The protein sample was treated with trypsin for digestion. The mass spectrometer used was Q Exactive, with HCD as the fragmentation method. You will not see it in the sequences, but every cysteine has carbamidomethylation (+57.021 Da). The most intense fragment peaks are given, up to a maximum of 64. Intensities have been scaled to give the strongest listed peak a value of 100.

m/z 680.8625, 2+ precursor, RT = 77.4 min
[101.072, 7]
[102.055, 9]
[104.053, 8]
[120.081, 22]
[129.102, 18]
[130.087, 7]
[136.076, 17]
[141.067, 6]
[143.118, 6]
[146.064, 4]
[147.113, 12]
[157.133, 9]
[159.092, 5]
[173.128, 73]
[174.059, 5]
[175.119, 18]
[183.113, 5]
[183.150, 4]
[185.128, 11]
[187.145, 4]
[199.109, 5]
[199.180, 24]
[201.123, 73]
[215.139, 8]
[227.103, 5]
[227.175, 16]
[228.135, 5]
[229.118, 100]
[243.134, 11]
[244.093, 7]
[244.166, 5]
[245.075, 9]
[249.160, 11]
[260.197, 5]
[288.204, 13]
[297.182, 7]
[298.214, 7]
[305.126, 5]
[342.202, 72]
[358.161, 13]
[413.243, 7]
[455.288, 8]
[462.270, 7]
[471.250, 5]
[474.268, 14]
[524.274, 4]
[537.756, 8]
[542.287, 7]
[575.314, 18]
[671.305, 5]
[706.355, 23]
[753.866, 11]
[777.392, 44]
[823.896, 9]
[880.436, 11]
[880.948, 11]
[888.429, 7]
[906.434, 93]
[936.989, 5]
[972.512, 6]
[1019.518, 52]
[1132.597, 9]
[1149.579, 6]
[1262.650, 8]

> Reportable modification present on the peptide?
No, nothing to report.

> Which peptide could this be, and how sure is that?
DLLIEAMTGELR
Reliability: 99%
Other possibilities: none

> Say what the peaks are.
102.06 [immonium E]; 104.05 [immonium M]; 175.12 [y(1)]; 199.18 [internal-LL-CO]; 201.12 [a(2)]; 215.14 [internal-IE-CO]; 227.18 [internal-LL]; 229.12 [b(2)]; 243.13 [internal-IE]; 288.20 [y(2)]; 342.20 [b(3)]; 455.29 [b(4)]; 474.27 [y(4)]; 575.31 [y(5)]; 706.36 [y(6)]; 777.39 [y(7)]; 888.43 [y(8)-H2O]; 906.43 [y(8)]; 1019.52 [y(9)]; 1132.60 [y(10)]

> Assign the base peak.
mz=229.118; ion=b(2); description=the first 2 residues (DL), charge 1+

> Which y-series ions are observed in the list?
y1, y2, y4, y5, y6, y7, y8, y9 and y10.

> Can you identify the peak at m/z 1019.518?
m/z 1019.518 represents y(9), namely the last 9 residues (IEAMTGELR), charge 1+.

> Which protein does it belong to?
Fibronectin type-III domain-containing protein (PSYICH_LOCUS6868, A0A9P0CX89), residues 2730 to 2741.